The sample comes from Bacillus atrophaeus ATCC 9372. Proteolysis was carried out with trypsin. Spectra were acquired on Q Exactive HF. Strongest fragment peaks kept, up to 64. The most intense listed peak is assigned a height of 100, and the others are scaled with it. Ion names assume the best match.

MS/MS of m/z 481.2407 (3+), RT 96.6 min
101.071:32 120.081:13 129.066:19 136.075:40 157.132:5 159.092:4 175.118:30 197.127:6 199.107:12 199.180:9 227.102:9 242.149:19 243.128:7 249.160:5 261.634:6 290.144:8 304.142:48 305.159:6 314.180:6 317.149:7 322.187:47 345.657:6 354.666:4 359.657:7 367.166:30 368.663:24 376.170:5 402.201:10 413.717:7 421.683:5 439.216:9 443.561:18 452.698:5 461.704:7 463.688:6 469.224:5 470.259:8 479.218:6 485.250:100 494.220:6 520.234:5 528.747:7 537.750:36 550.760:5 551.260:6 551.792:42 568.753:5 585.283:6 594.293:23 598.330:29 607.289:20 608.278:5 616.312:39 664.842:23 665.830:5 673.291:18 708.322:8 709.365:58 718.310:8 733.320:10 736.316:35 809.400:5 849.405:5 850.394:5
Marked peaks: {"175.118": "y1 +R", "322.187": "y2 +F", "485.250": "y3 +Y", "243.128": "y3²⁺", "227.102": "b2 +EP", "305.159": "y2-NH3", "199.107": "a2", "469.224": "int(LPEE)", "120.081": "immonium F", "136.075": "immonium Y"}
Best match: EPLPEEYVYFR
Estimated confidence: medium
Neutral mass: 1440.700 Da